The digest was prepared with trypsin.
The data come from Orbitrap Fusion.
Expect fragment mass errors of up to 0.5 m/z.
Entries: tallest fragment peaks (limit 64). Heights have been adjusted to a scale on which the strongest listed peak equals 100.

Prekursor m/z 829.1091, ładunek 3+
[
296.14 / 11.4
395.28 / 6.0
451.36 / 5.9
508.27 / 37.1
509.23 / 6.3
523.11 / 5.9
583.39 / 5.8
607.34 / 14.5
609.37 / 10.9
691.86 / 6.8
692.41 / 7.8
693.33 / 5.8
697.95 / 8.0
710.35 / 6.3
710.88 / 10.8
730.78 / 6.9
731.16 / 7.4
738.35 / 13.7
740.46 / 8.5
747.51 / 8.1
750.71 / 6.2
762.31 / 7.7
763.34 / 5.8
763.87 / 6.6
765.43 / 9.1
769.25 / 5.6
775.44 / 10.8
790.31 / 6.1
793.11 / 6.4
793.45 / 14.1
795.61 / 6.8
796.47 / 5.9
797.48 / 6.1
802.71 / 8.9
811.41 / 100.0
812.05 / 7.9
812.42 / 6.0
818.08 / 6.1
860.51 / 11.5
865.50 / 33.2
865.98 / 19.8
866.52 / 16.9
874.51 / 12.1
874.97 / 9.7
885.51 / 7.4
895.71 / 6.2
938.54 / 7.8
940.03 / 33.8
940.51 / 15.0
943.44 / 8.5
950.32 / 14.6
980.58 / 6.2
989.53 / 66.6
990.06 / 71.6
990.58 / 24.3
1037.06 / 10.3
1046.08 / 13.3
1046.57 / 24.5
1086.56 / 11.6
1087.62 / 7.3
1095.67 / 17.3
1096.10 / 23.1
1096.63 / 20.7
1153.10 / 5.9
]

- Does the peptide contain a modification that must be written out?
  Yes. What should be reported: a TMTpro tag on the N-terminus.

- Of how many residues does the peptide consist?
  Residues: 19.

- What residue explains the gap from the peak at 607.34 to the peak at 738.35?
  Gap: 131.01 | Match: methionine (M) | Residue mass: 131.04

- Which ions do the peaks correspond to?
  296.14,y2 +NY
395.28,y3 +V
508.27,y4 +L
607.34,y5 +V
738.35,y6 +M
938.54,y8 +TV
747.51,b4
860.51,b5 +I
609.37,b8++ +EDL
710.88,b10++ +DS
874.51,b13++ +QTV
940.03,b14++ +M
1046.08,b16++ +VL
1095.67,b17++ +V
765.43,b11-H2O++
865.50,b13-H2O++
980.58,b15-H2O++
1037.06,b16-H2O++
989.53,b6 or b15++
1086.56,b7-H2O or b17-H2O++
509.23,y4 iso1

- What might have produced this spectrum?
  #1 (+304.21)-ITDLIEDLDSQTVMVLVNY (secure, 99%)

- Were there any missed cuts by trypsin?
  None.

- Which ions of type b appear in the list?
  b4, b5, b8, b10, b13, b14, b16 and b17.

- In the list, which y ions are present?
  y2, y3, y4, y5, y6 and y8.

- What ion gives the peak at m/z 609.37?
  m/z 609.37, ion b8++, the first 8 residues (ITDLIEDL), charge 2+.